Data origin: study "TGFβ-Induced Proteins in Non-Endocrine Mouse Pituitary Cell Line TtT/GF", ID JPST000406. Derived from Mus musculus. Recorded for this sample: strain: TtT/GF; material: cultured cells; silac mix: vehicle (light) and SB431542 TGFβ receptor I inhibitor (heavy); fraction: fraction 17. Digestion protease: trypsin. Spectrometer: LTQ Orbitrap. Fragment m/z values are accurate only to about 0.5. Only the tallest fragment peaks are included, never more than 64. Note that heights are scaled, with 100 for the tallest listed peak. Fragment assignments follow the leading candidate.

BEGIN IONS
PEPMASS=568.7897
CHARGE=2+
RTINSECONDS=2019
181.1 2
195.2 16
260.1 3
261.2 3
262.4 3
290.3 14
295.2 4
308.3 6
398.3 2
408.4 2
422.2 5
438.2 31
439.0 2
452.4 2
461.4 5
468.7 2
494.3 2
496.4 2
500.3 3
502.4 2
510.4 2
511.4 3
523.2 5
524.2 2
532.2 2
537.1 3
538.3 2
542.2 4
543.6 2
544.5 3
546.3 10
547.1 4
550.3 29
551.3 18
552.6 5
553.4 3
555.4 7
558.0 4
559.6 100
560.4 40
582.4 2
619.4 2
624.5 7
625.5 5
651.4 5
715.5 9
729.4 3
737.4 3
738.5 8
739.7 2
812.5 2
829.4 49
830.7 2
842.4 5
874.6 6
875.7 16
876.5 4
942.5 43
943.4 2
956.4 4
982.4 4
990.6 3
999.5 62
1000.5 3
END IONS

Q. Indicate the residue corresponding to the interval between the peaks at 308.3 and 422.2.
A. They sit 113.9 apart, and that matches asparagine (N) (residue mass 114.0).

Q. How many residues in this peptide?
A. It has 9 residues.

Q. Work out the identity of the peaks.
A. y1 181.1; b2 195.2; b3-H2O 290.3; y2 295.2; b3 308.3; y3 408.4; b4 422.2; y8²⁺ 500.3; y4 555.4; p-H2O²⁺ 559.6; b5 582.4; y5 715.5; b6 729.4; y6 829.4; b7 842.4; y7 942.5; y7+i 943.4; y8 999.5; y8+i 1000.5

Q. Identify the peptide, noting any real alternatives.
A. HGINC(cam)FINR(+6)
Probability correct: 99%

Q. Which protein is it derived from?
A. T-complex protein 1 subunit beta (Cct2, P80314), residues 285 to 293.

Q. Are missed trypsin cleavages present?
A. No site was missed.